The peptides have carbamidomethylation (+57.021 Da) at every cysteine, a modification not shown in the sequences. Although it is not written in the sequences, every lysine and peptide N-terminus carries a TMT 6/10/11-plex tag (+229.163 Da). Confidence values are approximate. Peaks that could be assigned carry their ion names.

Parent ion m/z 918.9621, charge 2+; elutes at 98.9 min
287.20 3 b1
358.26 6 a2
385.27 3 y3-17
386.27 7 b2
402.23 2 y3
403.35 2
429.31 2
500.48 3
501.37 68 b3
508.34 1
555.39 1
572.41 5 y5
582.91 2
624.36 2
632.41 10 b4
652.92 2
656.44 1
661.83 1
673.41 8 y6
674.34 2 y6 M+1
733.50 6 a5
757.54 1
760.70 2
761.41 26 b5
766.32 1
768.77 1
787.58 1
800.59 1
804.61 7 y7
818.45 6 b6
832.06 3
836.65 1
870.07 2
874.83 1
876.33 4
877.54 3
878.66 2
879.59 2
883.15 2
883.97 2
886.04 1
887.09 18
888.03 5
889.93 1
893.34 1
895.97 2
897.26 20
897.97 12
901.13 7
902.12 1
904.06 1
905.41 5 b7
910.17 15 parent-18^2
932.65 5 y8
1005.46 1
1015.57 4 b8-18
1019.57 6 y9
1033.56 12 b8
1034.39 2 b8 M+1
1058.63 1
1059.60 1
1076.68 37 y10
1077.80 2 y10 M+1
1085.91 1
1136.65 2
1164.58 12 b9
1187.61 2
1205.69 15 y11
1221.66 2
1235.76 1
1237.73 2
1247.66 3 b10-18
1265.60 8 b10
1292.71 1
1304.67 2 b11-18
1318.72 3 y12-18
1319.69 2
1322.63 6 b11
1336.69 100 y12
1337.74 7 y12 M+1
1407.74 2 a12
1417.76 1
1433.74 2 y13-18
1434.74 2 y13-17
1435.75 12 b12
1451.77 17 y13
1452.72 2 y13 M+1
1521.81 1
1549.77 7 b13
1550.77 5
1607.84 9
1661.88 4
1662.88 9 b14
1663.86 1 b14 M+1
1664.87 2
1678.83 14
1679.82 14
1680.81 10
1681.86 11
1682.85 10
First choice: GVDMEGSQMTGINLR
P(correct): 0.99
Alternative assignments: none
Chemical formula: C72[13C]4H130N21[15N]O26S2
Calculated monoisotopic mass: 1835.9073 Da
Bond coverage: 14 of 14
Species: Homo sapiens

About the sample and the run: The biological source of the sample is Homo sapiens. The sample: run type: fraction series; strain: Jurkat; material: cells; health: T-cell acute lymphoblastic leukemia cell line; time: 4 hours; tmt channels: vehicle (DMSO) x3, ALV1 1 µM, ALV2 1 µM; fraction: 14. The peptides result from digestion with trypsin. Data were collected with CID fragmentation on Orbitrap Fusion Lumos. Fragment masses are of low resolution, good to about 0.5 m/z.